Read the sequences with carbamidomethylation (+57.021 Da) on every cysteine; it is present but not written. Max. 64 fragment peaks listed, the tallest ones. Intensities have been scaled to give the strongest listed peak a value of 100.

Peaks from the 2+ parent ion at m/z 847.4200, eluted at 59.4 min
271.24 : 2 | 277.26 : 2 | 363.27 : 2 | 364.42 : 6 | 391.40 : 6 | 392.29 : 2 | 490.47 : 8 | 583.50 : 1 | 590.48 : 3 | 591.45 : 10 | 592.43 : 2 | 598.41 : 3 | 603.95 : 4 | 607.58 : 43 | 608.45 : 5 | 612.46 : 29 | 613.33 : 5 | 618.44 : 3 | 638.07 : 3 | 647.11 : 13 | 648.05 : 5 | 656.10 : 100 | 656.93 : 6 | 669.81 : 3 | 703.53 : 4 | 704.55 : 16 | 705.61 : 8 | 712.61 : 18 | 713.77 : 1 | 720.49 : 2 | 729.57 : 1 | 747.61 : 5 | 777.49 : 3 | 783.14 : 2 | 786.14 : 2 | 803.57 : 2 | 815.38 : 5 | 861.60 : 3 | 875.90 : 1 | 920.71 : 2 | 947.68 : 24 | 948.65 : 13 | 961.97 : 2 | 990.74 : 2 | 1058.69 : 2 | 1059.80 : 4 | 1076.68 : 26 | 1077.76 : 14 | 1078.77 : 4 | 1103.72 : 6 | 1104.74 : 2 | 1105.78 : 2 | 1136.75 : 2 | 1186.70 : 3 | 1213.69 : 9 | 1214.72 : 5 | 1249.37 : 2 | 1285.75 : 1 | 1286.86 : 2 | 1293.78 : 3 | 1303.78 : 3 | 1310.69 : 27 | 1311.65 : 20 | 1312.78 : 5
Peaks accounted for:
391.40  y3
490.47  y4
591.45  y5
704.55  y6
947.68  y8
1076.68  y9
1213.69  y10
607.58  y10^2
1310.69  y11
656.10  y11^2
712.61  y12^2
271.24  b2
618.44  b5
747.61  b6
861.60  b7
1103.72  b9
1303.78  b11
1058.69  y9-H2O
1293.78  y11-NH3
647.11  y11-H2O^2
703.53  y12-H2O^2
1186.70  b10-H2O
1285.75  b11-H2O
590.48  a5
592.43  y5 isotope
705.61  y6 isotope
948.65  y8 isotope
1077.76  y9 isotope
1104.74  b9 isotope
1214.72  y10 isotope
1311.65  y11 isotope
Best candidate: [Formyl]-LELPHENELTVSER (confidence 85%)
Modified residues: formylation on the N-terminus; Calculated mass: 1692.8319 Da; Cleavages seen: 10 of 13

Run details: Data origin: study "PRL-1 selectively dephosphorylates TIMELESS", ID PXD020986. The sample derives from Drosophila melanogaster. Sample conditions: strain: S2; material: cells, immunoprecipitated gel band. The protease here was trypsin. Fragmentation: CID; instrument: LTQ Orbitrap Elite. Expect fragment mass errors of up to 0.5 m/z.